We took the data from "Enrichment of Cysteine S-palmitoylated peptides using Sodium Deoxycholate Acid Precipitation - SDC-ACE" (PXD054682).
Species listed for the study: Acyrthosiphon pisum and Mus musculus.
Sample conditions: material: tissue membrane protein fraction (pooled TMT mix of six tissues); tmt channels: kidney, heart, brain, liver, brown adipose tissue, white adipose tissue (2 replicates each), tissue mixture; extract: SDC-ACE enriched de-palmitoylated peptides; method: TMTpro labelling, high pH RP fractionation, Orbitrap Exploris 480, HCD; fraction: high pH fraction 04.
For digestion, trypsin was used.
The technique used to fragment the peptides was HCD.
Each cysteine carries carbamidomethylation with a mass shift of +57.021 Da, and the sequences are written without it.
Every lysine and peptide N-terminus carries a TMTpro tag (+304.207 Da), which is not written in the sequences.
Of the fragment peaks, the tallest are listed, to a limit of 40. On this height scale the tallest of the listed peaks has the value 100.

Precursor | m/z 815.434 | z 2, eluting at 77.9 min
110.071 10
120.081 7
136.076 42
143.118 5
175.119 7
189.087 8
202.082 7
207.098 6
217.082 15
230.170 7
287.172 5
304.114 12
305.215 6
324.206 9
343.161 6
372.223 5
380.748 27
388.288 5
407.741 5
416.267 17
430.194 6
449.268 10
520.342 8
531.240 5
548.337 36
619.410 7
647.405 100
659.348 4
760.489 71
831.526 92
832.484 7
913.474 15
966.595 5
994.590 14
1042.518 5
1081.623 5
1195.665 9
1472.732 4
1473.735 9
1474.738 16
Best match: GSVVLAYSGGLDTS, secure
Modified residues: only the fixed ones; Chemical formula: C65[13C]7H117N15[15N]2O25; Calculated monoisotopic mass: 1628.8582 Da; Backbone bonds with an ion: 9 of 13; Residues whose order the peaks leave open: G1-S2, L11-D12, T13-S14
Marked peaks: imm Y (136.076); y2-H2O (189.087); int. SGG (202.082); y2 (207.098); int. DT (217.082); y3-H2O (304.114); whole tag (305.215); int. GGLD (343.161); b2 (449.268); a3 (520.342); y6-H2O (531.240); b3 (548.337); a4 (619.410); b4 (647.405); b5 (760.489); b6 (831.526); a7 (966.595); b7 (994.590); b8 (1081.623); b10 (1195.665)